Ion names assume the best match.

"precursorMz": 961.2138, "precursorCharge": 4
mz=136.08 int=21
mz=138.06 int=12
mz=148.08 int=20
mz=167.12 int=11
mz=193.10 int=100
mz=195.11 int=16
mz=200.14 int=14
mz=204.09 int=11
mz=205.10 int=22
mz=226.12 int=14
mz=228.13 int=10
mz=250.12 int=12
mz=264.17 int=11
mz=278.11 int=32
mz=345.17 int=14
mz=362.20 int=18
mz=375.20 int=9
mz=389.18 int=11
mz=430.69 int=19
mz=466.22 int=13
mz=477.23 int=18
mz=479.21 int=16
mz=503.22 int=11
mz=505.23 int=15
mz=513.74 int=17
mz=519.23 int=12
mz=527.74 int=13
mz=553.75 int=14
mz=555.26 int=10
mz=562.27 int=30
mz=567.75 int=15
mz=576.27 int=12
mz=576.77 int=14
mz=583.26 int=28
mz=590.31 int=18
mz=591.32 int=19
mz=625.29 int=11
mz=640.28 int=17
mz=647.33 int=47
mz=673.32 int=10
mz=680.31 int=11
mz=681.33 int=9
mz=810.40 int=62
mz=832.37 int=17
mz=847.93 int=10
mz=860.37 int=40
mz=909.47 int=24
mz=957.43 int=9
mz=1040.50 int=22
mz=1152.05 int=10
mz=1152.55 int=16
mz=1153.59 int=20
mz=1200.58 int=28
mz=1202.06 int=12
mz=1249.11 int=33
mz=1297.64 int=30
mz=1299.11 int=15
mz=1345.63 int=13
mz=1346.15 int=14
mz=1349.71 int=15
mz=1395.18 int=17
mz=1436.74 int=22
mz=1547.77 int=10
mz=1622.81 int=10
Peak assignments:
- 362.20: y3 +QSK
- 477.23: y4 +D
- 590.31: y5 +L
- 647.33: y6 +G
- 810.40: y7 +Y
- 909.47: y8 +V
- 1040.50: y9 +M
- 1153.59: y10 +L
- 1349.71: y12 +PV
- 1436.74: y13 +S
- 1622.81: y15 +AD
- 1152.05: y21++
- 1200.58: y22++ +P
- 1249.11: y23++ +P
- 1297.64: y24++ +P
- 1346.15: y25++ +P
- 278.11: b2 +[+57.0215]-YG
- 503.22: b4 +PQ
- 860.37: b7 +YGH
- 430.69: b7++
- 957.43: b8 +P
- 479.21: b8++
- 527.74: b9++ +P
- 576.27: b10++ +P
- 1345.63: b12 +PP
- 673.32: b12++
- 345.17: y3-NH3
- 519.23: b9-NH3++
- 567.75: b10-NH3++
- 193.10: a1
- 250.12: a2
- 832.37: a7
- 167.12: int. PP-CO
- 195.11: int. PP
- 226.12: int. PQ
- 389.18: int. PQY
- 583.26: int. PQYGH
- 680.31: int. PQYGHP
- 681.33: int. PPPPEY
- 136.08: immonium Y
- 576.77: b10++ M+1
- 1152.55: y21++ M+1
Sequence: [+57.0215]-YGPQYGHPPPPPPPPEYGPHADSPVLMVYGLDQSK (medium, 75%)
Measured neutral mass: 3840.826 Da

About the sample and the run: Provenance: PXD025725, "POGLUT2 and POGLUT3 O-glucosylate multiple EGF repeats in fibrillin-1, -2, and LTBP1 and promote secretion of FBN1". Material from Homo sapiens was analysed. Sample details: strain: HEK293T; material: recombinant protein purified from conditioned medium; genotype: wild type; protein: FBN1 N-terminal fragment. The protease used was trypsin. Instrument used: Q Exactive. Fragmentation used: HCD.